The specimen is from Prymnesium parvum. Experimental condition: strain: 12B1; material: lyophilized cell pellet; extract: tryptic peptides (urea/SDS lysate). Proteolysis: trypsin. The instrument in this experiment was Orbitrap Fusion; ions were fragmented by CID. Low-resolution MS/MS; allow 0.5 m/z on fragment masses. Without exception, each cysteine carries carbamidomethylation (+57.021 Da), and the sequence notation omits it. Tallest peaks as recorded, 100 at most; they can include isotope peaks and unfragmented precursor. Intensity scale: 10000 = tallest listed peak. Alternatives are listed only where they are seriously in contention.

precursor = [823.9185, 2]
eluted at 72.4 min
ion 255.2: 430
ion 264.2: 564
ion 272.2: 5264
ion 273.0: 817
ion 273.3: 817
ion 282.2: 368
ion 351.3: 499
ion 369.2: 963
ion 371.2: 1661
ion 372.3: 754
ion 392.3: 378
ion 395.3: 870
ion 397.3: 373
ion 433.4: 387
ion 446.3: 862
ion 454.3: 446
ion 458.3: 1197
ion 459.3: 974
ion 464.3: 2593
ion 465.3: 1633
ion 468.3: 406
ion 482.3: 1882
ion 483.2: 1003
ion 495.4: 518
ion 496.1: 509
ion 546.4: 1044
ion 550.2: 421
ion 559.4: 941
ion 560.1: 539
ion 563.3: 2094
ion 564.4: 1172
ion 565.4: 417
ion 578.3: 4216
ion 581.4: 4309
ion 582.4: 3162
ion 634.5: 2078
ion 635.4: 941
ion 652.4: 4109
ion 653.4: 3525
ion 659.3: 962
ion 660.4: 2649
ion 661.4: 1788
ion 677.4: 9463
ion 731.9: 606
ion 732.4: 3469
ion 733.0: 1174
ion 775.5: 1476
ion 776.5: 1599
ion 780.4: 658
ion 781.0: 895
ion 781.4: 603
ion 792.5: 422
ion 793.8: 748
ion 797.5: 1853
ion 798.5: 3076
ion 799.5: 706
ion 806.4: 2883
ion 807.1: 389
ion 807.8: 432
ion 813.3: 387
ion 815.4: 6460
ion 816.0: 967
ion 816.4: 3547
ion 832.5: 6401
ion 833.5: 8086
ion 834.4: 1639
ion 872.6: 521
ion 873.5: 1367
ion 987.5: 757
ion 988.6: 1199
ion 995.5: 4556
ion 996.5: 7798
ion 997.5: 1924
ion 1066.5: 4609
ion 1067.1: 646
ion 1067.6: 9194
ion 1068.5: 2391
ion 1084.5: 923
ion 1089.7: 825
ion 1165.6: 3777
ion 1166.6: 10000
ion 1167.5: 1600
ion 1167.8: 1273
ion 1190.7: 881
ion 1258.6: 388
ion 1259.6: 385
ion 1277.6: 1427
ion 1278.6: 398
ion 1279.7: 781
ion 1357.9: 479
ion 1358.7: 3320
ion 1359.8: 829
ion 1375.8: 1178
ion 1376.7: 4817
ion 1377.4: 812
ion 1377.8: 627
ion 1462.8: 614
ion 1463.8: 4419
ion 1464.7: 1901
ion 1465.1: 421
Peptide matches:
#1 SPPSIVAYGDTTSVPR (confidence 99%)
PTMs: none; Elemental formula: C72H115N19O25; Error: -5.3 ppm; Share of listed intensity explained: 32%; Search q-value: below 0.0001; Protein: Mitochondrial-processing peptidase subunit alpha (AB1Y20_007074, A0AB34J273); Protein positions: 451-466; Measured neutral mass: 1645.822 Da; Order not shown by the fragments: P15-R16
Interpreted peaks: 272.2: y2, 371.2: y3, 458.3: y4, 559.4: y5, 660.4: y6, 775.5: y7, 832.5: y8, 995.5: y9, 1066.5: y10, 1165.6: y11, 1462.8: y14, 732.4: y14^2, 780.4: y15^2, 282.2: b3, 369.2: b4, 482.3: b5, 581.4: b6, 652.4: b7, 872.6: b9, 987.5: b10, 1375.8: b14, 255.2: y2-17, 264.2: b3-18, 351.3: b4-18, 464.3: b5-18, 563.3: b6-18, 634.5: b7-18, 797.5: b8-18, 1258.6: b13-18, 454.3: a5, 635.4: b7-18 isotope